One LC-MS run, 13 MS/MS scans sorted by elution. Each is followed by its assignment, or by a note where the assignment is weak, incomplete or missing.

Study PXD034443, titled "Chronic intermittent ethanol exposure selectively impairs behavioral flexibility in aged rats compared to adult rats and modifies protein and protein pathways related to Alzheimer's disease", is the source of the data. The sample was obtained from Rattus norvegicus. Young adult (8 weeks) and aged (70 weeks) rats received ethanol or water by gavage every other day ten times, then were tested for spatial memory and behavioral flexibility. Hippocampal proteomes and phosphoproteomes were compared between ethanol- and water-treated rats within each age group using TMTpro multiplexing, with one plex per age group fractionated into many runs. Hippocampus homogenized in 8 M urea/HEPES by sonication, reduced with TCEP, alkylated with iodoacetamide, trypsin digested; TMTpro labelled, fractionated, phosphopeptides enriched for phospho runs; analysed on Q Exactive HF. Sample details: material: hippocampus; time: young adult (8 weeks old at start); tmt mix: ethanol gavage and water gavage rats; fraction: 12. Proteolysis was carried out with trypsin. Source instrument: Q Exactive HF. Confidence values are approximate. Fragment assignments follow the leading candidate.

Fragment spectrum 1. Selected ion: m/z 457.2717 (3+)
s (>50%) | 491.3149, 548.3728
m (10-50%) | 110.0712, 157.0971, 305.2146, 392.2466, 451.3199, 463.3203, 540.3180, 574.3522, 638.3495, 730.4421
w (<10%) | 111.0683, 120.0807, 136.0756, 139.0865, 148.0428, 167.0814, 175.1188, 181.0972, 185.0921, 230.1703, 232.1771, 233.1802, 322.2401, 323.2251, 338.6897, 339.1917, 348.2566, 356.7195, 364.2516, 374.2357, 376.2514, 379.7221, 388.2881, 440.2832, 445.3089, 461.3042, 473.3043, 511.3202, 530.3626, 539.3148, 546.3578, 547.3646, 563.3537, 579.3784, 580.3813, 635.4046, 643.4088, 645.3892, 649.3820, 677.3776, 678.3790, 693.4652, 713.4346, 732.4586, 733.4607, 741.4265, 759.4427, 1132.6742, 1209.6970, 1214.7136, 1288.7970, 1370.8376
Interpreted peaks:
451.3199 y_1 +K[TMTpro]
548.3728 y_2 +P
635.4046 y_3 +S
732.4586 y_4 +P
392.2466 b_1 +[TMTpro]-S
491.3149 b_2 +V
638.3495 b_3 +M[Oxidation]
530.3626 y_2-H2O
473.3043 b_2-H2O
574.3522 b_3-CH4SO
364.2516 a_1
463.3203 a_2
157.0971 internal PS-CO
167.0814 internal PS-H2O
185.0921 internal PS
305.2146 tag ion
Best hit: [TMTpro]-SVM[Oxidation]PSPK[TMTpro]
Match confidence: 99%
Cleavage: one end was not made by the enzyme

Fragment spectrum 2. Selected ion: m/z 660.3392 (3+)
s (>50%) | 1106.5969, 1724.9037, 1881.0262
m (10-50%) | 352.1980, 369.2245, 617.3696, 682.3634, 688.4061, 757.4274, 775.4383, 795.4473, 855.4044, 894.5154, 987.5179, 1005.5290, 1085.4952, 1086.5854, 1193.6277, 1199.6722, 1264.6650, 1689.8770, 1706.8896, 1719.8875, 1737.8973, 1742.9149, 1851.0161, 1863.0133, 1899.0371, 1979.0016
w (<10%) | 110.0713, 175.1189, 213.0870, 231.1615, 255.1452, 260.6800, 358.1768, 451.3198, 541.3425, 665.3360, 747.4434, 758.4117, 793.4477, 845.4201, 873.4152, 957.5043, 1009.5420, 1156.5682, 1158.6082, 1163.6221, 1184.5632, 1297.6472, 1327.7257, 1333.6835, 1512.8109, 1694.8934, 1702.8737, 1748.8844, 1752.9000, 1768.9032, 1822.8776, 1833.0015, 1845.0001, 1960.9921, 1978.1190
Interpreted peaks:
175.1189 y_1 +R
369.2245 y_3 +PP
682.3634 y_6 +QGQ
795.4473 y_7 +L
894.5154 y_8 +V
1009.5420 y_9 +D
1106.5969 y_10 +P
1193.6277 y_11 +S
1264.6650 y_12 +A
231.1615 b_1^2+ +[TMTpro]-R
358.1768 b_3^2+ +SS[Phospho]
873.4152 b_5 +AS
1085.4952 b_7 +PD
1184.5632 b_8 +V
1297.6472 b_9 +L
255.1452 y_2-NH3
352.1980 y_3-NH3
665.3360 y_6-NH3
1333.6835 y_13-H3PO4
617.3696 b_3-H3PO4
688.4061 b_4-H3PO4
775.4383 b_5-H3PO4
855.4044 b_5-H2O
987.5179 b_7-H3PO4
1086.5854 b_8-H3PO4
1199.6722 b_9-H3PO4
1327.7257 b_10-H3PO4
1512.8109 b_12-H3PO4
845.4201 b_13-H2O^2+
1156.5682 a_8
1979.0016 precursor
213.0870 internal PD
Best hit: [TMTpro]-RSS[Phospho]ASPDVLQGQPPR
Match confidence: 75%
Also possible: [TMTpro]-RS[Phospho]SASPDVLQGQPPR (20%)
Too few site-determining ions to place the modification firmly.
Organism: Rattus norvegicus

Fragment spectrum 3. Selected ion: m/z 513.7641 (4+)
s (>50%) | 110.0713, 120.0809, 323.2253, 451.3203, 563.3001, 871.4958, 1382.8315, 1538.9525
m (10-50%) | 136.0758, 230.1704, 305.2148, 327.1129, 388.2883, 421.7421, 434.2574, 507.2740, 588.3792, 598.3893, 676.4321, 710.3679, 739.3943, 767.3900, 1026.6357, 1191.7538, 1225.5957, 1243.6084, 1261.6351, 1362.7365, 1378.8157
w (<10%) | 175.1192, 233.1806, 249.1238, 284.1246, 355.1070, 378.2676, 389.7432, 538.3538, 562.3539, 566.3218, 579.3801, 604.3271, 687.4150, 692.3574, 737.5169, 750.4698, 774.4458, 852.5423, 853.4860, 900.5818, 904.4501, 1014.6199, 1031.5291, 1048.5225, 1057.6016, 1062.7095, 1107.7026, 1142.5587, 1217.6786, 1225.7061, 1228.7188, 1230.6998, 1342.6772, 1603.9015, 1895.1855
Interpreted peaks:
451.3203 y_1 +K[TMTpro]
588.3792 y_2 +H
774.4458 y_4 +GE
871.4958 y_5 +P
1031.5291 y_6 +C[Carbamidomethyl]
1243.6084 y_8 +ET[Dehydrated]
1342.6772 y_9 +V
434.2574 b_1 +[TMTpro]-E
563.3001 b_2 +E
710.3679 b_3 +F
853.4860 y_5-H2O
1225.5957 y_8-H2O
692.3574 b_3-H2O
284.1246 internal PGE
110.0713 imm. H
120.0809 imm. F
305.2148 tag ion
Best hit: [TMTpro]-EEFVET[Dehydrated]C[Carbamidomethyl]PGEHK[TMTpro]
Match confidence: 65%
Also possible: [TMTpro]-EEFVE[Dehydrated]TC[Carbamidomethyl]PGEHK[TMTpro] (25%)
Too few site-determining ions to place the modification firmly.
Organism: Rattus norvegicus

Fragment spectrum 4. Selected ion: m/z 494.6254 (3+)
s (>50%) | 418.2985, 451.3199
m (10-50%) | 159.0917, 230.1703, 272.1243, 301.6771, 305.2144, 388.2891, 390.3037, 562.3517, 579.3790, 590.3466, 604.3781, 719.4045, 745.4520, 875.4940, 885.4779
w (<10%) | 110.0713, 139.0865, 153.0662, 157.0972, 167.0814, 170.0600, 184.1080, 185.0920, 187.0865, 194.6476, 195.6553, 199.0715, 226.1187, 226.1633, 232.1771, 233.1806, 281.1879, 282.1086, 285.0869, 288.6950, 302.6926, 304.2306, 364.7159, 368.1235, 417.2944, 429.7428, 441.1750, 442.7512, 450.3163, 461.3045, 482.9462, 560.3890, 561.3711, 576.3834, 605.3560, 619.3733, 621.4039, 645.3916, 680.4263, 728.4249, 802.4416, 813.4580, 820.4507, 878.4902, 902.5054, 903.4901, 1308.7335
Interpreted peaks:
451.3199 y_1 +K[TMTpro]
226.1633 y_1^2+
579.3790 y_2 +Q
878.4902 y_5 +DTT[Dehydrated]
418.2985 b_1 +[TMTpro]-I
604.3781 b_2 +W
719.4045 b_3 +D
820.4507 b_4 +T
903.4901 b_5 +T[Dehydrated]
561.3711 y_2-H2O
562.3517 y_2-NH3
645.3916 y_3-NH3
745.4520 y_4-H2O
802.4416 b_4-H2O
885.4779 b_5-H2O
390.3037 a_1
576.3834 a_2
875.4940 a_5
157.0972 internal TT[Dehydrated]-CO
167.0814 internal TT[Dehydrated]-H2O
185.0920 internal TT[Dehydrated]
159.0917 imm. W
305.2144 tag ion
Best hit: [TMTpro]-IWDTT[Dehydrated]QK[TMTpro]
Match confidence: 55%
Also possible: [TMTpro]-IWDT[Dehydrated]TQK[TMTpro] (35%)
Too few site-determining ions to place the modification firmly.
Organism: Rattus norvegicus

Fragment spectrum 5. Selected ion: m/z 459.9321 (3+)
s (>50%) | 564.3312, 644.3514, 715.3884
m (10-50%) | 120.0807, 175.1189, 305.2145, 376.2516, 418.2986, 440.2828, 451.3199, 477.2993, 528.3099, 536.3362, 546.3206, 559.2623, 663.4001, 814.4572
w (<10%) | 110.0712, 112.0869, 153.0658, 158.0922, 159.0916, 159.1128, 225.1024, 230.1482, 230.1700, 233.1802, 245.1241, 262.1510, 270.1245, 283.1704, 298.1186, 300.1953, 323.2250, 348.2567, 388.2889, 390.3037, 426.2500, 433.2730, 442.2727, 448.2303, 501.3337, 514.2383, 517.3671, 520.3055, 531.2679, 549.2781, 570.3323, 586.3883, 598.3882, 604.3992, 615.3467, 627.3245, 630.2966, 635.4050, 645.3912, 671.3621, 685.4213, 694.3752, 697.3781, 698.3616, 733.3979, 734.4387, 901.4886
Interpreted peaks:
175.1189 y_1 +R
262.1510 y_2 +S
448.2303 y_3 +W
531.2679 y_4 +T[Dehydrated]
644.3514 y_5 +L
715.3884 y_6 +A
814.4572 y_7 +V
901.4886 y_8 +S
376.2516 b_1 +[TMTpro]-A
477.2993 b_2 +T
564.3312 b_3 +S
663.4001 b_4 +V
734.4387 b_5 +A
158.0922 y_1-NH3
245.1241 y_2-NH3
514.2383 y_4-NH3
627.3245 y_5-NH3
697.3781 y_6-H2O
698.3616 y_6-NH3
546.3206 b_3-H2O
645.3912 b_4-H2O
348.2567 a_1
536.3362 a_3
635.4050 a_4
270.1245 internal T[Dehydrated]W
112.0869 imm. R-NH3
159.0916 imm. W
305.2145 tag ion
Best hit: [TMTpro]-ATSVALT[Dehydrated]WSR
Match confidence: 90%
Organism: Rattus norvegicus

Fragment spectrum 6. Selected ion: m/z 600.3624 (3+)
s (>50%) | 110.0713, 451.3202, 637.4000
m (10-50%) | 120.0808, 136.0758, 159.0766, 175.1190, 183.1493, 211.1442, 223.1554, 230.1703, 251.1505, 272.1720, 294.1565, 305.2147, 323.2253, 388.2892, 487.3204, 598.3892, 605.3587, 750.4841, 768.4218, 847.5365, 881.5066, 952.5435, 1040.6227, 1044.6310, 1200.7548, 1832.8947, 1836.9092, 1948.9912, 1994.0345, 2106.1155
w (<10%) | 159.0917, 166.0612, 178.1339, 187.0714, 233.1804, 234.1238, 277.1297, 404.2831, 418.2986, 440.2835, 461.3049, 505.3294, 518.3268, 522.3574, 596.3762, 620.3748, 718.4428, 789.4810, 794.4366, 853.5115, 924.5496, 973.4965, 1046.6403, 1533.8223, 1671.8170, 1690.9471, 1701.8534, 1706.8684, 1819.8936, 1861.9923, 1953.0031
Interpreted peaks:
451.3202 y_1 +K[TMTpro]
637.4000 y_2 +W
750.4841 y_3 +L
847.5365 y_4 +P
596.3762 b_2 +YK[TMTpro]
768.4218 b_4 +GD
881.5066 b_5 +L
952.5435 b_6 +A
620.3748 y_2-NH3
853.5115 a_5
924.5496 a_6
605.3587 internal K[TMTpro]GD
718.4428 internal K[TMTpro]GDL
136.0758 imm. Y
159.0917 imm. W
305.2147 tag ion
Best hit: YK[TMTpro]GDLAPLWK[TMTpro]
Match confidence: 99%
Organism: Rattus norvegicus

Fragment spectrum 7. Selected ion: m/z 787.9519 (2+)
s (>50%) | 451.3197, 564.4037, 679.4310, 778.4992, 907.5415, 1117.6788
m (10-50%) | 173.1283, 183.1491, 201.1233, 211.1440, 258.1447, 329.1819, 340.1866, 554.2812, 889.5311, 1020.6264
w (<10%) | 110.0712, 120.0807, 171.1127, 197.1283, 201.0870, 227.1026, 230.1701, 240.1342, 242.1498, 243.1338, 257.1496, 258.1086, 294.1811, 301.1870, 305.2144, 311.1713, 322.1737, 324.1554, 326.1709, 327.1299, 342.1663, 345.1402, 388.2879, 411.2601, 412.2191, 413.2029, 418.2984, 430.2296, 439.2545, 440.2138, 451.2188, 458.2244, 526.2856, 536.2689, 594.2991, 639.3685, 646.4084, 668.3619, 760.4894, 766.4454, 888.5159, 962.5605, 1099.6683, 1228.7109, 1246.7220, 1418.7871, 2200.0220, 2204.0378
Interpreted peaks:
451.3197 y_1 +K[TMTpro]
564.4037 y_2 +L
679.4310 y_3 +D
778.4992 y_4 +V
907.5415 y_5 +E
1020.6264 y_6 +L
1117.6788 y_7 +P
1246.7220 y_8 +E
201.1233 b_2 +SL
258.1447 b_3 +G
329.1819 b_4 +A
458.2244 b_5 +E
668.3619 b_7 +PL
760.4894 y_4-H2O
889.5311 y_5-H2O
1099.6683 y_7-H2O
1228.7109 y_8-H2O
240.1342 b_3-H2O
311.1713 b_4-H2O
440.2138 b_5-H2O
173.1283 a_2
301.1870 a_4
430.2296 a_5
171.1127 internal LG
183.1491 internal PL-CO
201.0870 internal AE
211.1440 internal PL
227.1026 internal EP
242.1498 internal LGA
243.1338 internal LE
258.1086 internal GAE
322.1737 internal EPL-H2O
340.1866 internal EPL
439.2545 internal PLEV
554.2812 internal PLEVD
305.2144 tag ion
Best hit: SLGAEPLEVDLK[TMTpro]
Match confidence: 99%
Organism: Rattus norvegicus

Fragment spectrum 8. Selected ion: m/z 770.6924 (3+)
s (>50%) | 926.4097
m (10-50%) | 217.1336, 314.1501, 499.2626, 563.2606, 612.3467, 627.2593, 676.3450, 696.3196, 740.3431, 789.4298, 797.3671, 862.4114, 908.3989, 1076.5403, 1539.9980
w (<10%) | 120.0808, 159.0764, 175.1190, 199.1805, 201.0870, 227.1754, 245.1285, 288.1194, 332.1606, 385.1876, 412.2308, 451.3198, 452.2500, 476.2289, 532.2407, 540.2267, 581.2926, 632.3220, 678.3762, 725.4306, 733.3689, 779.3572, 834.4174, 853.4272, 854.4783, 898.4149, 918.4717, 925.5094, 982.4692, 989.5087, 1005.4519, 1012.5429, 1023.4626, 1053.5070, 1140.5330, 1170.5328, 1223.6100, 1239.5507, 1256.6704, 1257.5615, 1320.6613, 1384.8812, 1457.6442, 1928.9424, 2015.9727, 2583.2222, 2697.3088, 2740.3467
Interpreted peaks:
175.1190 y_1 +R
540.2267 y_4 +AMM[Dioxidation]
627.2593 y_5 +S
740.3431 y_6 +L
853.4272 y_7 +L
982.4692 y_8 +E
1053.5070 y_9 +A
1140.5330 y_10 +S
452.2500 b_1 +[TMTpro]-M[Oxidation]
581.2926 b_2 +E
696.3196 b_3 +D
797.3671 b_4 +T
926.4097 b_5 +E
1023.4626 b_6 +P
1170.5328 b_7 +F
1257.5615 b_8 +S
1457.6442 b_10 +AE
632.3220 b_3-CH4SO
733.3689 b_4-CH4SO
779.3572 b_4-H2O
862.4114 b_5-CH4SO
908.3989 b_5-H2O
1005.4519 b_6-H2O
1239.5507 b_8-H2O
898.4149 a_5
159.0764 internal SA
199.1805 internal LL-CO
201.0870 internal AE
217.1336 internal PF-CO
227.1754 internal LL
245.1285 internal PF
288.1194 internal SAE
314.1501 internal PFS-H2O
332.1606 internal PFS
532.2407 internal PFSAE
120.0808 imm. F
Best hit: [TMTpro]-M[Oxidation]EDTEPFSAELLSAMM[Dioxidation]R
Match confidence: 50%
Also possible: [TMTpro]-M[Oxidation]EDTEPFSAELLSAM[Dioxidation]MR (40%)
Too few site-determining ions to place the modification firmly.
Organism: Rattus norvegicus

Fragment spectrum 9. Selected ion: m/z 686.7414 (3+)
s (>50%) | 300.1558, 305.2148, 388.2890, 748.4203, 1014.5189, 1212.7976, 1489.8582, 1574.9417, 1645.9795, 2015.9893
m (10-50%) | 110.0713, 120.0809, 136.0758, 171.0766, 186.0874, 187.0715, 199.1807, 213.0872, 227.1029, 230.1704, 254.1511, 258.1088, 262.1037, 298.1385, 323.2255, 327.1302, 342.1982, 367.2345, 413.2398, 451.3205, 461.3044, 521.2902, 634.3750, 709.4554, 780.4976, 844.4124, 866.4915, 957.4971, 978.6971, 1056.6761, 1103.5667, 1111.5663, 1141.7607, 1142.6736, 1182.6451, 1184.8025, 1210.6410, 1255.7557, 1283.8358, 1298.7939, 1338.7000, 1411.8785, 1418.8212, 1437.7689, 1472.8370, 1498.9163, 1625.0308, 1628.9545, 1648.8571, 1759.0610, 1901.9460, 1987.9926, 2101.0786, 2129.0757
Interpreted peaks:
262.1037 y_2 +NE
866.4915 y_5 +K[TMTpro]AT
1298.7939 y_6 +K[TMTpro]
1411.8785 y_7 +L
1574.9417 y_8 +Y
1645.9795 y_9 +A
1759.0610 y_10 +I
187.0715 b_2 +AD
300.1558 b_3 +L
413.2398 b_4 +I
1625.0308 b_9
1628.9545 y_9-NH3
709.4554 internal YLK[TMTpro]
780.4976 internal AYLK[TMTpro]
978.6971 internal LK[TMTpro]K[TMTpro]
1141.7607 internal YLK[TMTpro]K[TMTpro]
136.0758 imm. Y
305.2148 tag ion
Best hit: ADLIAYLK[TMTpro]K[TMTpro]ATNE
Match confidence: 99%
Organism: Rattus norvegicus

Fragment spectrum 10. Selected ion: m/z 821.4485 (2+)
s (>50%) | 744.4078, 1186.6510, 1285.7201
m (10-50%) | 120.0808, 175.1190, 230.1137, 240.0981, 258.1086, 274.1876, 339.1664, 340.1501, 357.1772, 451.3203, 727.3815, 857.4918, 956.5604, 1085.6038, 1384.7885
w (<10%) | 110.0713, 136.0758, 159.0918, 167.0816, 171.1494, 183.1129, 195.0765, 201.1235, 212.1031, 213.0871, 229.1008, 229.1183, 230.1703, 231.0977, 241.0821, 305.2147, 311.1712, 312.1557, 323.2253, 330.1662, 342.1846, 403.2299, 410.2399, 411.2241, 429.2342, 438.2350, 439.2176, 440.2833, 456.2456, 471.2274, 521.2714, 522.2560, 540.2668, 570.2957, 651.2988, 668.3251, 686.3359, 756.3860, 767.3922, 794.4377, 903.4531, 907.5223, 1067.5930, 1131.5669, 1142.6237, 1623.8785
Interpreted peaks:
175.1190 y_1 +R
274.1876 y_2 +V
403.2299 y_3 +E
744.4078 y_6 +PML
857.4918 y_7 +I
956.5604 y_8 +V
1085.6038 y_9 +E
1186.6510 y_10 +T
1285.7201 y_11 +V
1384.7885 y_12 +V
258.1086 b_2 +QE
357.1772 b_3 +V
456.2456 b_4 +V
686.3359 b_6 +TE
727.3815 y_6-NH3
1067.5930 y_9-H2O
240.0981 b_2-H2O
241.0821 b_2-NH3
339.1664 b_3-H2O
340.1501 b_3-NH3
438.2350 b_4-H2O
439.2176 b_4-NH3
540.2668 b_5-NH3
668.3251 b_6-H2O
767.3922 b_7-H2O
230.1137 a_2
183.1129 internal VT-H2O
201.1235 internal VT
213.0871 internal TE-H2O
229.1008 internal PM
229.1183 internal EV
231.0977 internal TE
312.1557 internal VTE-H2O
330.1662 internal VTE
342.1846 internal IPM
429.2342 internal EVVT
471.2274 internal PMLE
570.2957 internal PMLEV
Best hit: QEVVTEVIPMLEVR
Match confidence: 99%
Organism: Rattus norvegicus

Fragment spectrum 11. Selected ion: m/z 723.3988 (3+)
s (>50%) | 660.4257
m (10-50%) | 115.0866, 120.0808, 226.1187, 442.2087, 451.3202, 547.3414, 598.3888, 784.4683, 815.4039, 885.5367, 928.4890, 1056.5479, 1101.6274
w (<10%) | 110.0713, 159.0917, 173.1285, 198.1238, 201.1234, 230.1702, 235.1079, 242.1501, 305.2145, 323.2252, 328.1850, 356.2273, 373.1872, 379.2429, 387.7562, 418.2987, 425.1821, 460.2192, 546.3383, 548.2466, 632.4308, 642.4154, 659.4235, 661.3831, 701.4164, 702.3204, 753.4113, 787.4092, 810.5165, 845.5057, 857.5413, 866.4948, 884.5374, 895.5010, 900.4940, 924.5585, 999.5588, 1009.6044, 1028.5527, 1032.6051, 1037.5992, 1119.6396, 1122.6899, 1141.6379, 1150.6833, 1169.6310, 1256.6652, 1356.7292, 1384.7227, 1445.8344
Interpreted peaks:
451.3202 y_1 +K[TMTpro]
598.3888 y_2 +F
784.4683 y_3 +W
999.5588 y_5 +SQ
548.2466 b_4
702.3204 b_6 +PG
815.4039 b_7 +I
928.4890 b_8 +L
1056.5479 b_9 +Q
1169.6310 b_10 +L
1256.6652 b_11 +S
1384.7227 b_12 +Q
895.5010 y_4-NH3
866.4948 y_12-H2O^2+
787.4092 a_7
900.4940 a_8
1028.5527 a_9
1141.6379 a_10
1356.7292 a_12
120.0808 imm. F
159.0917 imm. W
305.2145 tag ion
Best hit: DRFEPGILQLSQWFK[TMTpro]
Match confidence: 99%

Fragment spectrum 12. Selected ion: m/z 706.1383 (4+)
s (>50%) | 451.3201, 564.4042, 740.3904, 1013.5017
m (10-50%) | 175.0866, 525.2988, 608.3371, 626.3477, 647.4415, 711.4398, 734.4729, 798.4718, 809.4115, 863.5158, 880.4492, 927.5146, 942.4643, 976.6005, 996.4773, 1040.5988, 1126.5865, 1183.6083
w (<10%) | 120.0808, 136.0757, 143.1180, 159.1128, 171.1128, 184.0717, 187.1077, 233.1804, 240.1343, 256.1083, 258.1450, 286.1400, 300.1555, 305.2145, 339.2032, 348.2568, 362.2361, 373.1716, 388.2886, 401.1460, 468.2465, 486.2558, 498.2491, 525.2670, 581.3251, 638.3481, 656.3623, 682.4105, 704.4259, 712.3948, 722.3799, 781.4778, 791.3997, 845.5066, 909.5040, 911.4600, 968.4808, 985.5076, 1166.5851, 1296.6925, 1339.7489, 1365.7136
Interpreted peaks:
451.3201 y_1 +K[TMTpro]
564.4042 y_2 +L
711.4398 y_3 +M[Oxidation]
798.4718 y_4 +S
927.5146 y_5 +E
1040.5988 y_6 +I
1339.7489 y_9 +ADL
362.2361 b_1 +[TMTpro]-G
525.2988 b_2 +Y
626.3477 b_3 +T
740.3904 b_4 +N
942.4643 b_5 +W[Oxidation]
1013.5017 b_6 +A
1126.5865 b_7 +I
1183.6083 b_8 +G
1296.6925 b_9 +L
647.4415 y_3-CH4SO
734.4729 y_4-CH4SO
863.5158 y_5-CH4SO
909.5040 y_5-H2O
976.6005 y_6-CH4SO
608.3371 b_3-H2O
722.3799 b_4-H2O
996.4773 b_6-NH3
1166.5851 b_8-NH3
1365.7136 b_10-H2O
712.3948 a_4
985.5076 a_6
143.1180 internal IG-CO
159.1128 internal SV-CO
171.1128 internal IG
187.1077 internal SV
240.1343 internal GLS-H2O
258.1450 internal GLS
286.1400 internal VAD
300.1555 internal ADL
373.1716 internal SVAD
136.0757 imm. Y
305.2145 tag ion
Best hit: [TMTpro]-GYTNW[Oxidation]AIGLSVADLIESM[Oxidation]LK[TMTpro]
Match confidence: 90%
Organism: Rattus norvegicus

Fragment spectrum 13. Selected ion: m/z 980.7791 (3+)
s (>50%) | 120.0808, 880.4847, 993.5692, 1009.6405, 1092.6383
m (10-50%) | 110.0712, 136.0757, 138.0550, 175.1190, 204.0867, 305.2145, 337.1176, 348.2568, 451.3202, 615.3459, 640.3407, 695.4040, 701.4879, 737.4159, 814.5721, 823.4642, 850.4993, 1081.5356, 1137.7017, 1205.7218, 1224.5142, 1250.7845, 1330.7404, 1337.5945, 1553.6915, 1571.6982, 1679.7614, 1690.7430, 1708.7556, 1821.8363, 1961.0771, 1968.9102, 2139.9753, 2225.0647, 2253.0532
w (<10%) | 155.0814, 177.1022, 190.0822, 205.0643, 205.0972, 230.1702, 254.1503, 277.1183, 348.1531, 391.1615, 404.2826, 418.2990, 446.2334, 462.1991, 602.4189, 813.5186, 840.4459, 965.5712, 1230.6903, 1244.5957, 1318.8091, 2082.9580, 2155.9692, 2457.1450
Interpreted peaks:
190.0822 y_2 +GN
337.1176 y_3 +M[Oxidation]
1224.5142 b_11
1337.5945 b_12 +I
1571.6982 b_14 +FS
1708.7556 b_15 +H
1821.8363 b_16 +I
1968.9102 b_17 +F
2082.9580 b_19 +GG
2139.9753 b_20 +G
2253.0532 b_21 +L
2457.1450 b_23 +FG
1553.6915 b_14-H2O
1690.7430 b_15-H2O
2225.0647 a_21
110.0712 imm. H
120.0808 imm. F
305.2145 tag ion
Best hit: [TMTpro]-EGSGGGGGMDDIFSHIFGGGLFGFM[Oxidation]GN
Match confidence: 90%
Organism: Rattus norvegicus; Cleavage: one end was not made by the enzyme